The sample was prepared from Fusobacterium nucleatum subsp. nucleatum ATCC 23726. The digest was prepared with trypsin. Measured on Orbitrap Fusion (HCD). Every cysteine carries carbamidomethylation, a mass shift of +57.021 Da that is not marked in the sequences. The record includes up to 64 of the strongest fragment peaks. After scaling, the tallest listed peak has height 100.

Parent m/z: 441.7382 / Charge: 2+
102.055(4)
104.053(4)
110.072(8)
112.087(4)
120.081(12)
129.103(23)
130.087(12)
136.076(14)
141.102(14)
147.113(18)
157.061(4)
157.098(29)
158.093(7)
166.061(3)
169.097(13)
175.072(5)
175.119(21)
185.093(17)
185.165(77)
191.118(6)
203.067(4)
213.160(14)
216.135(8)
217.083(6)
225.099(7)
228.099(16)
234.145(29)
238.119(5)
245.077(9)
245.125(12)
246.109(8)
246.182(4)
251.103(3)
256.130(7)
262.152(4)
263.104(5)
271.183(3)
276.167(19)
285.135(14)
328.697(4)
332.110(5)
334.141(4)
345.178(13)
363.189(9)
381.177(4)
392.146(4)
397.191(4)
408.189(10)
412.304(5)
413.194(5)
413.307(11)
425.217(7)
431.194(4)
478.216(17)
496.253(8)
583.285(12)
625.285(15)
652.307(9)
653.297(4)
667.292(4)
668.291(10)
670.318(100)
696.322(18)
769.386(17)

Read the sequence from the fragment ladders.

At charge 2+, a precursor m/z of 441.7382 gives a neutral mass of 881.462 Da.

y-ion series, C-terminus onward, starting at 19.018 (water plus a proton):
y1 175.119: +156.101 = R
y2 262.152: +87.033 = S
y3 425.217: +163.065 = Y
y4 496.253: +71.036 = A
y5 583.285: +87.032 = S
y6 670.318: +87.033 = S
y7 769.386: +99.068 = V
MH+ exceeds the last y ion by 113.08, corresponding to L/I

Matched to IVSSAYSR, 881.461 Da calc. The ladders do not distinguish L from I.

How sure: 0.99
Peaks accounted for: immonium R-NH3 = 112.087; immonium Y = 136.076; SS-H2O internal = 157.061; y1-NH3 = 158.093; SS internal = 175.072; y1 = 175.119; a2 = 185.165; b2 = 213.160; SSA-H2O internal = 228.099; y2-NH3 = 245.125; SSA internal = 246.109; YS internal = 251.103; y2 = 262.152; VSSA internal = 345.178; y3-NH3 = 408.189; y3 = 425.217; y4 = 496.253; y5 = 583.285; y6-H2O = 652.307; y6-NH3 = 653.297; y6 = 670.318; y7 = 769.386